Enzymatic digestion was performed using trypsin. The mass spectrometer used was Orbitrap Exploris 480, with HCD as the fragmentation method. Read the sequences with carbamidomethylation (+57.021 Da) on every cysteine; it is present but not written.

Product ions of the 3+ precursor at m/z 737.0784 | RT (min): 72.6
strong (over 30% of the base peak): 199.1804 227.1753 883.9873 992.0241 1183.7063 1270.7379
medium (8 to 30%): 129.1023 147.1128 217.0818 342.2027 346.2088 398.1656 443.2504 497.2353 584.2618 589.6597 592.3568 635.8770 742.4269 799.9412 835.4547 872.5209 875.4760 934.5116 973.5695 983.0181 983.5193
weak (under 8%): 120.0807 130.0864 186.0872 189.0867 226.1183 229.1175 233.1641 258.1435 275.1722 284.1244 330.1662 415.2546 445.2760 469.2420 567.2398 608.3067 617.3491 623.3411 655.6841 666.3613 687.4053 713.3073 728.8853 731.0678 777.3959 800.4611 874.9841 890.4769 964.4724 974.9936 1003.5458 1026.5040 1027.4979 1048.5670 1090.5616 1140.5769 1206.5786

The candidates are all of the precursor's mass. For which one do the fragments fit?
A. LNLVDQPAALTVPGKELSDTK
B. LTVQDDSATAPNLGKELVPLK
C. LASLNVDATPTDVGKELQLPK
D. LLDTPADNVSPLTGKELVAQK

D

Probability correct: 0.90
Identified fragments:
mz,ion
129.1023,y1-H2O
130.0864,y1-NH3
147.1128,y1
189.0867,int DT-CO
199.1804,a2
217.0818,int DT
227.1753,b2
229.1175,int LD
258.1435,y2-NH3
275.1722,y2
284.1244,int PAD
330.1662,int LDT
342.2027,b3
346.2088,y3
398.1656,int PADN
415.2546,a4
443.2504,b4
445.2760,y4
497.2353,int PADNV
592.3568,y11 2+
623.3411,y18 3+
635.8770,y12 2+
687.4053,y6
731.0678,precursor-H2O 3+
742.4269,y14 2+
799.9412,y15 2+
835.4547,y16 2+
872.5209,y8
874.9841,y17-H2O 2+
875.4760,y17-NH3 2+
883.9873,y17 2+
934.5116,y18 2+
973.5695,y9
983.0181,y19-H2O 2+
983.5193,y19-NH3 2+
992.0241,y19 2+
1026.5040,b10
1048.5670,y20 2+
1183.7063,y11
1270.7379,y12
Apparently also in the isolation window: FLKEVCLLNQENIMDSKK [z=3] - y5 608.3067, b6 777.3959, b7 890.4769, y8 964.4724, y10 1206.5786